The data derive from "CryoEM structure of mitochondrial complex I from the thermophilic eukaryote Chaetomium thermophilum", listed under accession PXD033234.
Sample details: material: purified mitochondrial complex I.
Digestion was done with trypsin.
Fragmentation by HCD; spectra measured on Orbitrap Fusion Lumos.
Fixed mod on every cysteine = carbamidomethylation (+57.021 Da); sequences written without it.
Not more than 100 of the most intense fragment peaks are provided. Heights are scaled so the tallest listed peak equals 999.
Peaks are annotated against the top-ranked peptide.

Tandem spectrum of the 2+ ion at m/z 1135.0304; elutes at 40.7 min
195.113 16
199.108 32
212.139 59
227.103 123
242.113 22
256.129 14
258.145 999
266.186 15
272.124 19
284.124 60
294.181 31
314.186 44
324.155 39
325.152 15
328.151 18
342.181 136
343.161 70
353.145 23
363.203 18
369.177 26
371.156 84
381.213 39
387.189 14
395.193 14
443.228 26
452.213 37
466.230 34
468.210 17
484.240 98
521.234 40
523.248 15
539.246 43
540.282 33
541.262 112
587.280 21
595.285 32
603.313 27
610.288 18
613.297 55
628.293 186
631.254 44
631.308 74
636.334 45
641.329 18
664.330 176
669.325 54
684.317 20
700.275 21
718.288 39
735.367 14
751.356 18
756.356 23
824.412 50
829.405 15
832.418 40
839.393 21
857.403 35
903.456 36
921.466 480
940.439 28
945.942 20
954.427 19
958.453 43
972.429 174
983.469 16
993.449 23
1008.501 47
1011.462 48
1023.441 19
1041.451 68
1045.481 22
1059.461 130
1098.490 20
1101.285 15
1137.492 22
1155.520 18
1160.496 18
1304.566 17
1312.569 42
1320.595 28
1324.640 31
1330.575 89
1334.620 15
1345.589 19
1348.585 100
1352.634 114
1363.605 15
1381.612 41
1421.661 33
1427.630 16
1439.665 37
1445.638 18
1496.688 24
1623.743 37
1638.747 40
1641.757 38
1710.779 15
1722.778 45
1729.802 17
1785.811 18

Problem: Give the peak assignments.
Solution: 195.113: internal PP | 199.108: internal TP | 227.103: internal PE | 242.113: internal SGP | 258.145: y3+ | 272.124: b3-H2O+ | 284.124: internal GPE | 294.181: internal PPV | 324.155: internal PEP | 328.151: internal PTE | 342.181: internal PPF | 369.177: b4-H2O+ | 371.156: internal SGPE | 381.213: internal SPPV | 387.189: b4+ | 395.193: internal PEPA | 443.228: internal TPPF | 466.230: b5-H2O+ | 484.240: b5+ | 523.248: y6-H2O+ | 540.282: internal PPFPT | 541.262: y6+ | 603.313: a6+ | 610.288: y7-H2O+ | 613.297: b6-H2O+ | 628.293: y7+ | 631.254: internal PTESTD | 631.308: b6+ | 669.325: internal PPFPTE | 824.412: y9+ | 829.405: b8+ | 903.456: y10-H2O+ | 921.466: y10+ | 940.439: b9-H2O+ | 958.453: b9+ | 1008.501: y11+ | 1045.481: b10+ | 1320.595: a13+ | 1330.575: b13-H2O+ | 1348.585: b13+ | 1427.630: b14-H2O+ | 1445.638: b14+ | 1623.743: b16-H2O+ | 1638.747: y17+ | 1641.757: b16+ | 1710.779: b17-H2O+ | 1785.811: b18+

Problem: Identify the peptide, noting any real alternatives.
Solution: STTPPFPTESTDSPPVSGPEPAA
Chance of being right: 99%

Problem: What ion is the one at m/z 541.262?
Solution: The peak at m/z 541.262 is assigned to y6+, which represents the last 6 residues (GPEPAA), charge 1+.

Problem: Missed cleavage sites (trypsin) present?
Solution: It has none.